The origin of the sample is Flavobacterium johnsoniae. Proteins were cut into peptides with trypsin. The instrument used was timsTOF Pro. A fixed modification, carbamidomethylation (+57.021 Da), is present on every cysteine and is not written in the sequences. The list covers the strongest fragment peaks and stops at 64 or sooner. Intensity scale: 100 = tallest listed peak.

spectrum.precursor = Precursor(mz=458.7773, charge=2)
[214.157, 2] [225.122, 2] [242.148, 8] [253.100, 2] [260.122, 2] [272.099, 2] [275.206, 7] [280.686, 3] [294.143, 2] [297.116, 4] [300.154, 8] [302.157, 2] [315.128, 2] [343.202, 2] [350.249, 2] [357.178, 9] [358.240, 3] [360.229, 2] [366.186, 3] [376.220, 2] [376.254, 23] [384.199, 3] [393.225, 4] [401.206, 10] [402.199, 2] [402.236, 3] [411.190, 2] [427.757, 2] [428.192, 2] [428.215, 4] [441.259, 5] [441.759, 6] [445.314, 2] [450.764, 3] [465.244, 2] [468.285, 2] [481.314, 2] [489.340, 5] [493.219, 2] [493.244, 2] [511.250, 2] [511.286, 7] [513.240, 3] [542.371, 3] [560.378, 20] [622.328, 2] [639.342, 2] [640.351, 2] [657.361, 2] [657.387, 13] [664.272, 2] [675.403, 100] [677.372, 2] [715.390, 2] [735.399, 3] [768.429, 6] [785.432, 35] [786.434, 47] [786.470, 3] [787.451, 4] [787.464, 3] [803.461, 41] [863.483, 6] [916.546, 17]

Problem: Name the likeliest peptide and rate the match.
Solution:
1. LQDALTKK, near certain

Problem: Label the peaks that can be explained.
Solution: 214.157 (a2); 225.122 (b2-NH3); 242.148 (b2); 275.206 (y2); 300.154 (internal DAL); 315.128 (internal QDA); 357.178 (b3); 358.240 (y3-H2O); 376.254 (y3); 393.225 (y7-H2O(2+)); 401.206 (internal DALT); 402.236 (y7(2+)); 411.190 (b4-NH3); 428.215 (b4); 489.340 (y4); 542.371 (y5-H2O); 560.378 (y5); 657.387 (y6-H2O); 675.403 (y6); 786.434 (y7-NH3); 803.461 (y7); 916.546 (prec)

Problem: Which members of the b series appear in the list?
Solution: b2, b3 and b4.

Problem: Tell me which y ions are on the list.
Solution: y2, y3, y4, y5, y6 and y7.

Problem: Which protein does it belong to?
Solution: Chemotaxis protein MotB (SAMN05444388_11065, A0A1M5SNU0), residues 103 to 110; it is shared, with other genes numbering 1.

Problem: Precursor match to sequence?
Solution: Error +1.2 ppm vs. calculated m/z 458.7767.